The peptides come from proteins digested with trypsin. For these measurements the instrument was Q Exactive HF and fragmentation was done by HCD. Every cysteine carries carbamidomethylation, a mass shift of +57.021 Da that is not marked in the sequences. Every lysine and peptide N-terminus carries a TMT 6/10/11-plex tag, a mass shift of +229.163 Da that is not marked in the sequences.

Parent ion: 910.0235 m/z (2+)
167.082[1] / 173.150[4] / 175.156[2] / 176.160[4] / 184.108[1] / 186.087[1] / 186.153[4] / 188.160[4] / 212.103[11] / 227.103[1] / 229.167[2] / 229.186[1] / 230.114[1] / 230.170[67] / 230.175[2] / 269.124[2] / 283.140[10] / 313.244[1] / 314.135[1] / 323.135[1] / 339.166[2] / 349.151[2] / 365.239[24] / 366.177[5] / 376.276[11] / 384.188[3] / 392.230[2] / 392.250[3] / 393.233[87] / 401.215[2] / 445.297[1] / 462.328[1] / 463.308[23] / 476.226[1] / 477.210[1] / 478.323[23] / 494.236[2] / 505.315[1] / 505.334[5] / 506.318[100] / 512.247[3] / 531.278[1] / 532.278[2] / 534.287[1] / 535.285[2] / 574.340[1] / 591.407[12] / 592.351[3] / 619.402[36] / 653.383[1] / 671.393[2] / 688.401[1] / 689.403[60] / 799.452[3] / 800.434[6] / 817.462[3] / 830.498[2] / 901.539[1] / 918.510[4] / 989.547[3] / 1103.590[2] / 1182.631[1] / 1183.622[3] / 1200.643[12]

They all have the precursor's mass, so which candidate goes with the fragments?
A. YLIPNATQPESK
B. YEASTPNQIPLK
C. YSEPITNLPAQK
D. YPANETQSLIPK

The answer is A.

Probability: 99%
Peaks accounted for:
int. PN-CO	184.108
int. NA	186.087
int. PN	212.103
int. PE	227.103
int. TQ	230.114
whole tag	230.170
int. PNA	283.140
int. PES	314.135
a1	365.239
y1	376.276
int. PNAT	384.188
b1	393.233
y2-H2O	445.297
y2	463.308
a2	478.323
b2	506.318
int. PNATQ	512.247
y3-H2O	574.340
a3	591.407
y3	592.351
b3	619.402
y4-H2O	671.393
y4	689.403
y5-H2O	799.452
y5-NH3	800.434
y5	817.462
b5	830.498
b6	901.539
y6	918.510
y7	989.547
y8	1103.590
y9-H2O	1182.631
y9-NH3	1183.622
y9	1200.643